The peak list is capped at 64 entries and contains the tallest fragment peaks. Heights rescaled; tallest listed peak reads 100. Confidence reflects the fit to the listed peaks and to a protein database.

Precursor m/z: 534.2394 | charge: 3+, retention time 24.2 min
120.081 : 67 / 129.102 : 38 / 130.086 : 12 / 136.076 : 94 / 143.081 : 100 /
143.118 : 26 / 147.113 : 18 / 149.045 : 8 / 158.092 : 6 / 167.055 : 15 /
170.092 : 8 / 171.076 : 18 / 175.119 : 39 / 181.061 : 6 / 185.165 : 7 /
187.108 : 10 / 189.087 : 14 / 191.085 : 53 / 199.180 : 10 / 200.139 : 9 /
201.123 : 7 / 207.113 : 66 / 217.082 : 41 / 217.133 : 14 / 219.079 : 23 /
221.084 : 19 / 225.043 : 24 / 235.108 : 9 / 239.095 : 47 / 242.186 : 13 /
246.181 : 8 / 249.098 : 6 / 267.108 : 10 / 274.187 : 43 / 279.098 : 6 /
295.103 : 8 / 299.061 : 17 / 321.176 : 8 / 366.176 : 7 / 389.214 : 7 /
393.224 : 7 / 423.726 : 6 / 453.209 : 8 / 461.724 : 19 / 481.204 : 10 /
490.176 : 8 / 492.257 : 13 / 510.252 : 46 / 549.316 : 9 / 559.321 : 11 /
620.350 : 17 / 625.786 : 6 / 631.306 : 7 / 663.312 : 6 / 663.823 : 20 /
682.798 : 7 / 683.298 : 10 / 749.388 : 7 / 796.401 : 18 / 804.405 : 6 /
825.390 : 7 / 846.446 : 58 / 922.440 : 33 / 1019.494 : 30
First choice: SMSEFPPGHFYSSK (firm, 99%)
Modifications: none
Molecular formula: C73H101N17O22S
Intensity explained: 35%
Bonds covered: 7 of 13
Source protein: asparagine synthase (glutamine-hydrolyzing) (asnB, B6EHL2)
Precursor neutral mass: 1599.696 Da
Ions assigned:
mz,ion
120.081,immonium F
129.102,y1-H2O
130.086,y1-NH3
136.076,immonium Y
147.113,y1
191.085,a2
219.079,b2
321.176,y3
453.209,y8-NH3++
461.724,y8++
510.252,y9++
631.306,y5
825.390,y7
922.440,y8
1019.494,y9

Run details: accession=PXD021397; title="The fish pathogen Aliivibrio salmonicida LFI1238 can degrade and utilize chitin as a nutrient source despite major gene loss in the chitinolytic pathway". This sample is of Aliivibrio salmonicida LFI1238 origin. Recorded for this sample: strain: LFI1238; medium: minimal medium with 1% beta-chitin as sole carbon source; time: mid-exponential phase. Protease: trypsin. Spectra from Q Exactive, fragmentation method HCD.